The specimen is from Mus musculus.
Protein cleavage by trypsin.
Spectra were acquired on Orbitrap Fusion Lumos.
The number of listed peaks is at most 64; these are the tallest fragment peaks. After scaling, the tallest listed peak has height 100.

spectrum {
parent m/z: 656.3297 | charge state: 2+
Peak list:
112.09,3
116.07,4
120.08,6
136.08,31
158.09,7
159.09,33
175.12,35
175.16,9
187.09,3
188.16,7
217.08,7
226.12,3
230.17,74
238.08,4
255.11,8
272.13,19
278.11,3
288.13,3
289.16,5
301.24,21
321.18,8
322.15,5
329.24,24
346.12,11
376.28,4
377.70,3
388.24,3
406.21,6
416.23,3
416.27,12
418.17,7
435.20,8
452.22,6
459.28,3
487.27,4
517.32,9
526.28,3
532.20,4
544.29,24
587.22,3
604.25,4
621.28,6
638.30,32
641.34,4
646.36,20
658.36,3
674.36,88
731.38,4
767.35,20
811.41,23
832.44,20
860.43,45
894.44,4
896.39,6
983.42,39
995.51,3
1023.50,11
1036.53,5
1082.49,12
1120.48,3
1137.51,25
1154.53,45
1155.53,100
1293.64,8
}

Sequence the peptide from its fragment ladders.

Since the precursor at m/z 656.3297 has charge 2+, its neutral mass is 1310.645 Da.

The y-ion series, read from the C-terminus, with a start of 19.018 (water plus a proton):
y1 175.12: +156.10 = R
y2 289.16: +114.04 = N
y3 452.22: +163.06 = Y
y4 638.30: +186.08 = W
y5 767.35: +129.05 = E
y6 896.39: +129.04 = E
y7 983.42: +87.03 = S
Intact peptide (MH+) less the final y ion: 328.23 = V with the terminal +229.16

b series, reading in from the N-terminus, initial value a proton (1.007):
b1 329.24: +328.23 = V with the terminal +229.16
b2 416.27: +87.03 = S
b4 674.36: +258.09 = tentatively E + E
b5 860.43: +186.07 = W
b6 1023.50: +163.07 = Y
Delta (MH+ - H2O - last b): 270.14 = maybe N + R; order not shown

Peptide match (+229.16)-VSEEWYNR; calc. mass 1310.646 Da.

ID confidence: confident
Peak labels:
- y1, 175.12
- y2, 289.16
- y3, 452.22
- y4, 638.30
- y5, 767.35
- y6, 896.39
- y7, 983.42
- b1, 329.24
- b2, 416.27
- b4, 674.36
- b5, 860.43
- b6, 1023.50
- y1-NH3, 158.09
- y2-NH3, 272.13
- y3-NH3, 435.20
- y4-NH3, 621.28
- a1, 301.24
- a3, 517.32
- a4, 646.36
- a5, 832.44
- a6, 995.51
- internal SE, 217.08
- internal YN, 278.11
- internal SEE, 346.12
- internal SEEW, 532.20
- imm(R-NH3), 112.09
- imm(Y), 136.08
- imm(W), 159.09
- intact tag, 230.17